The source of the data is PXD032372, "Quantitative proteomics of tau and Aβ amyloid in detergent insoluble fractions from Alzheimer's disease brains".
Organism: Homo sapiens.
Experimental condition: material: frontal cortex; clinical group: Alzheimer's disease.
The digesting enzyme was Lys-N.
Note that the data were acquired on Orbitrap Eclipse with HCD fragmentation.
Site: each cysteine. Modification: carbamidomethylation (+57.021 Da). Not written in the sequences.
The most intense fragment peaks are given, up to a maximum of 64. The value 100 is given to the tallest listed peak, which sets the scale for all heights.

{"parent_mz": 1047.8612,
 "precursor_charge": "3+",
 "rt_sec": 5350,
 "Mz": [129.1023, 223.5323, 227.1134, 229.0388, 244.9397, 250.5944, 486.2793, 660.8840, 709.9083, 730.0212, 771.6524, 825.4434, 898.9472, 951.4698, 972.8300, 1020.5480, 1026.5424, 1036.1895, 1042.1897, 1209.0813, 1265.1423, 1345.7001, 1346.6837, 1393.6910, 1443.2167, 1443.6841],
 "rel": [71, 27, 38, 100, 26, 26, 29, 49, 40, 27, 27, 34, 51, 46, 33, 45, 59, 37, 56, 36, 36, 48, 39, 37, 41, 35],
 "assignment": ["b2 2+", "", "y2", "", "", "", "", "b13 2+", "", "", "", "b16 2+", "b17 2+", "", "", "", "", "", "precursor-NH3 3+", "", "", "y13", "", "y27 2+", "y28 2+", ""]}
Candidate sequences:
- KKVADALTN(deam)AVAHVDDM(ox)PNALSALSDLHAH 0.35